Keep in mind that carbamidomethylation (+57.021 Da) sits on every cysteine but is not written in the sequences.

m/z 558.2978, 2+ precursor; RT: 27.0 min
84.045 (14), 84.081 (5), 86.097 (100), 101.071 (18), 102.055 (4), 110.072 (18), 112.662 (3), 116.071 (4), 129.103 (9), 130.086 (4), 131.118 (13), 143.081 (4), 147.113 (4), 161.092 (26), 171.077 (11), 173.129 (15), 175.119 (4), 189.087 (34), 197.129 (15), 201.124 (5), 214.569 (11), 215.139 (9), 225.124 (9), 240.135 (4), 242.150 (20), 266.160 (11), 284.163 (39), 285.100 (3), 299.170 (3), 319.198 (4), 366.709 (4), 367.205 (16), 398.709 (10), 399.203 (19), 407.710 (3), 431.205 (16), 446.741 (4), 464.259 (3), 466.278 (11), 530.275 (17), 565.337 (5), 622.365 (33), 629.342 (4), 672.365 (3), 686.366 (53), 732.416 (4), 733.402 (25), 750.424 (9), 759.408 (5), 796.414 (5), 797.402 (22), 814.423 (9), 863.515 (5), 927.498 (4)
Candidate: TSLQGVVM[Oxidation]HK
Posterior probability: 99%
PTMs: oxidation on M8; Chemical formula: C47H82N14O15S; Monoisotopic mass: 1114.5805 Da; Precursor error: +0.5 ppm; Explained intensity: 79%; Bond coverage: 7 of 9; Source protein: Uncharacterized protein (DPMN_145644, A0A9D4J1D9); Location: 477-486; Taxon: Dreissena polymorpha; Order not fixed by the main ion series: T1-S2, M8-H9
Fragment assignments: 84.045 [imm. Q-NH3], 84.081 [imm. K-NH3], 86.097 [imm. L/I], 101.071 [imm. Q], 110.072 [imm. H], 129.103 [y1-H2O], 130.086 [y1-NH3], 147.113 [y1], 161.092 [a2], 171.077 [b2-H2O], 173.129 [internal SL-CO], 189.087 [b2], 201.124 [internal SL], 242.150 [internal LQ], 266.160 [y2-H2O], 284.163 [b3-H2O], 285.100 [internal M[Oxidation]H], 299.170 [internal LQG], 367.205 [y3-CH4SO], 399.203 [y7-NH3(2+)], 407.710 [y7(2+)], 431.205 [y3], 464.259 [y8(2+)], 466.278 [y4-CH4SO], 530.275 [y4], 622.365 [y6-CH4SO], 629.342 [y5], 686.366 [y6], 750.424 [y7-CH4SO], 797.402 [y7-NH3], 814.423 [y7], 863.515 [y8-CH4SO], 927.498 [y8]

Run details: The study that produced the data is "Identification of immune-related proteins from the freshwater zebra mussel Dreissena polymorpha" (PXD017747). The biological source of the sample is Dreissena polymorpha. For digestion, trypsin was used. Data were collected on Q Exactive HF.